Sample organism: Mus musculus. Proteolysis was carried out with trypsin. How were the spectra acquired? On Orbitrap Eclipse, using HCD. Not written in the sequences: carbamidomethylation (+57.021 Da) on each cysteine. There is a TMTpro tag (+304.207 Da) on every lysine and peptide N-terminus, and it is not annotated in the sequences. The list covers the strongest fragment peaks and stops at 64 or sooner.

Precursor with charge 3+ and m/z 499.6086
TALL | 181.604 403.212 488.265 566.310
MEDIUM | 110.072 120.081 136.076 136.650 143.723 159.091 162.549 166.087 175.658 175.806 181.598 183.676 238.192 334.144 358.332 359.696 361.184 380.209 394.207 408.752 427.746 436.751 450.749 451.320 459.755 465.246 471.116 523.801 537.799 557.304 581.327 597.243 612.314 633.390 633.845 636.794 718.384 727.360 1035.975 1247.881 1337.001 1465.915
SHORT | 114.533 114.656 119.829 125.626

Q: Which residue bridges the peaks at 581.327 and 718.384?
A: The residue matching the gap of 137.057 is histidine (H), residue mass 137.059.

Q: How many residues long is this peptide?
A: It has 11 residues.

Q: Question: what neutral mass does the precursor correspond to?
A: Neutral mass: 1495.804 Da; formula: (m/z − 1.00728) × 3.

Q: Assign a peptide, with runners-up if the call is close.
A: {"FEHSLGVGYLA": "confident"}

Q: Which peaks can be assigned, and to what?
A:
b2	581.327
b3	718.384
b3^2	359.696
b4^2	403.212
b5^2	459.755
b6^2	488.265
b7^2	537.799
b8^2	566.310
b4-H2O^2	394.207
b5-H2O^2	450.749
b8-H2O^2	557.304
H immonium	110.072
F immonium	120.081
Y immonium	136.076